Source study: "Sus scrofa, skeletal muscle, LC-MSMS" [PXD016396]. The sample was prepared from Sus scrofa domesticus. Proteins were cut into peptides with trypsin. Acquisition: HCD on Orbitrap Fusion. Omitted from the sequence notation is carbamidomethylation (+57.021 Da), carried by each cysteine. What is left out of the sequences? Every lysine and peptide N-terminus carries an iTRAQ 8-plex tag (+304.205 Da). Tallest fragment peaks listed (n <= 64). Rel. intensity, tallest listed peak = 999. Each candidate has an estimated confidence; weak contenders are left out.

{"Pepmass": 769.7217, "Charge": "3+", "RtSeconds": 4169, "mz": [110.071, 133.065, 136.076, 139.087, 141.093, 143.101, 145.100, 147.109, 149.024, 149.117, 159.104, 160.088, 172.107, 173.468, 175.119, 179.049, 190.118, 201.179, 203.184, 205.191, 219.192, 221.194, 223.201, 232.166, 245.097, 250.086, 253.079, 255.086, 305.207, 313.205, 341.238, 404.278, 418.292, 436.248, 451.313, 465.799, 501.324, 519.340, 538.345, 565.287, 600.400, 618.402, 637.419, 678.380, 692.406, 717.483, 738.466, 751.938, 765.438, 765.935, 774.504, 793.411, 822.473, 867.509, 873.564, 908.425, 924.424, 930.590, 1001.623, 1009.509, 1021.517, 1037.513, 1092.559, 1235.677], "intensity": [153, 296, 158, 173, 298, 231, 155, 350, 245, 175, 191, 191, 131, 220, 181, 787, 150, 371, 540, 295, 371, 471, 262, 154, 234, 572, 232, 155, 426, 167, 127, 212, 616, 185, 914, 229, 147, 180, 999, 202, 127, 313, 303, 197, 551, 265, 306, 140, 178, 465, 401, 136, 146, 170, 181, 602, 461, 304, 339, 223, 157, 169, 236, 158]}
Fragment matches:
451.31: y1
538.35: y2
637.42: y3
738.47: y4
867.51: y5
436.25: b1
565.29: b2
678.38: b3
793.41: b4
908.43: b5
1021.52: b6
1092.56: b7
Proposed sequence: MEIDDLASNM(+15.99)ETVSK (99%)
Modified residues: oxidation on M10; Theoretical neutral mass: 2306.1595 Da; Share of listed intensity explained: 24%; Bonds covered: 12 of 14